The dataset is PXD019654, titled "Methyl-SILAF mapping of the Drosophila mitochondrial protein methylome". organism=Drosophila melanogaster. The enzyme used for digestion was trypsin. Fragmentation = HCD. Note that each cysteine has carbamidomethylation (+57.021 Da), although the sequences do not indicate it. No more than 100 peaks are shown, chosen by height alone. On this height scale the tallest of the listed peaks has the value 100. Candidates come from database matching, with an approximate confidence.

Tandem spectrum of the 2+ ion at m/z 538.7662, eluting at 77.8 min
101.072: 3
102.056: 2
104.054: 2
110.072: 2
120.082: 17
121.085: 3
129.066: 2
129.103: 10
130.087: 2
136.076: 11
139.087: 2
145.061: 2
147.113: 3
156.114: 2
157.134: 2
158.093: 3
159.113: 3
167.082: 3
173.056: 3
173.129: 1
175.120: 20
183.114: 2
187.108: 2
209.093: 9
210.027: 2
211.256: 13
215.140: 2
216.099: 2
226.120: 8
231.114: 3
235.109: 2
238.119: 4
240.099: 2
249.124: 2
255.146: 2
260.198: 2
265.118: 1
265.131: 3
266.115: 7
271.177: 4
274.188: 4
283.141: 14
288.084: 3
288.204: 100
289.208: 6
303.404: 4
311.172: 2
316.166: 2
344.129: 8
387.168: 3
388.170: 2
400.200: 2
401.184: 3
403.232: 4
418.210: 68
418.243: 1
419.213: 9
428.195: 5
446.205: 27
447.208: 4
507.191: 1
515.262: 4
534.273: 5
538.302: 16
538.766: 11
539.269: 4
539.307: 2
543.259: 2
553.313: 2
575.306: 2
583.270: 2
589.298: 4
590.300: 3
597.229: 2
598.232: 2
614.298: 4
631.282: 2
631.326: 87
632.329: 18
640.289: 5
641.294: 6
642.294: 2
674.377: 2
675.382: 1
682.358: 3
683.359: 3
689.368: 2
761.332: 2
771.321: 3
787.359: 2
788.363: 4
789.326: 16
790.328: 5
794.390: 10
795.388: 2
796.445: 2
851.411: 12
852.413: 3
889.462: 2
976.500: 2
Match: KN(-nh3)GYPMDIR (75%)
Precursor neutral mass: 1075.518 Da
Matched peaks: M immonium (104.05), Y immonium (136.08), y1-NH3+ (158.09), y1+ (175.12), b2-NH3+ (209.09), b2+ (226.12), a3+ (255.15), b3-H2O+ (265.13), b3-NH3+ (266.12), y2-NH3+ (271.18), b3+ (283.14), y2+ (288.20), y2+ isotope (289.21), y5++ (316.17), int PMD (344.13), y3+ (403.23), a4+ (418.21), a4+ isotope (419.21), b4-H2O+ (428.20), b4+ (446.21), b4+ isotope (447.21), int YPMD (507.19), a5+ (515.26), y4+ (534.27), prec++ (538.77), prec++ isotope (539.27), b5+ (543.26), y5-NH3+ (614.30), y5+ (631.33), y5+ isotope (632.33), a7+ (761.33), b7-H2O+ (771.32), b7+ (789.33), b7+ isotope (790.33), y6+ (794.39), y6+ isotope (795.39), y7+ (851.41), y7+ isotope (852.41)